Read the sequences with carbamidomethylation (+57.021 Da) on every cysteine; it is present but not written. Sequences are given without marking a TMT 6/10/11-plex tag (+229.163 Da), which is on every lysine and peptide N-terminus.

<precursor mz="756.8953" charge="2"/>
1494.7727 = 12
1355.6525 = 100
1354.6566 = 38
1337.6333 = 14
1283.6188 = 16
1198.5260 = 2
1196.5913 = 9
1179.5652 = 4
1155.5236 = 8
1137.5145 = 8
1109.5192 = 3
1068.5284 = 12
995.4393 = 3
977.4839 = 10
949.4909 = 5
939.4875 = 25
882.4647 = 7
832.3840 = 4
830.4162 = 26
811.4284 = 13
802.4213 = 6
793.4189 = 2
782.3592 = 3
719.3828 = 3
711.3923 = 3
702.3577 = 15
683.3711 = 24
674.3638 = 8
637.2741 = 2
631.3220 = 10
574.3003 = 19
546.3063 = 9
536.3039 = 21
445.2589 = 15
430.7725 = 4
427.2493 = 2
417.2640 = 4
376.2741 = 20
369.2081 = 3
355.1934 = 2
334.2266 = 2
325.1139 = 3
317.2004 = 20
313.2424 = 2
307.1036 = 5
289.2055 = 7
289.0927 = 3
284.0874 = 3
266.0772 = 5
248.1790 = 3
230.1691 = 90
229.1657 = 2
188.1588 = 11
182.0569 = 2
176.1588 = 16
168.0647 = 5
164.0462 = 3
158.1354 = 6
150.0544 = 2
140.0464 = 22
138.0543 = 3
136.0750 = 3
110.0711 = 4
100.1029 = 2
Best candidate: SQEGAQFCK
Certainty: almost certain, 99%
Next best: none close
Calculated mass: 1511.7808 Da | Backbone bonds with an ion: 8 of 8 | From protein: Eukaryotic peptide chain release factor subunit 1 (NEMVEDRAFT_v1g185421, A7S428) | Protein positions: 397-405 | Protein's organism: Nematostella vectensis | Neutral mass: 1511.776 Da
Marked peaks: 230.17 intact tag, 289.21 a1, 317.20 b1, 376.27 y1, 417.26 a2, 427.25 b2-H2O, 445.26 b2, 536.30 y2, 546.31 a3, 574.30 b3, 631.32 b4, 674.36 a5, 683.37 y3, 702.36 b5, 793.42 y4-H2O, 802.42 a6, 811.43 y4, 830.42 b6, 882.46 y5, 939.49 y6, 949.49 a7, 977.48 b7, 1068.53 y7, 1109.52 a8, 1137.51 b8, 1179.57 y8-NH3, 1196.59 y8

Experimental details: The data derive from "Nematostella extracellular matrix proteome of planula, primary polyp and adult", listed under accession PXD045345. Derived from Nematostella vectensis. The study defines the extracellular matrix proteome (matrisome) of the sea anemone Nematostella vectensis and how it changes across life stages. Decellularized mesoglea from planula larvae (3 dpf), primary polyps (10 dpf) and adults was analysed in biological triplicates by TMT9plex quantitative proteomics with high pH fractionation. Conditions of this sample: material: decellularized mesoglea (extracellular matrix). Digestion of the proteins employed trypsin. Note that the instrument was Q Exactive.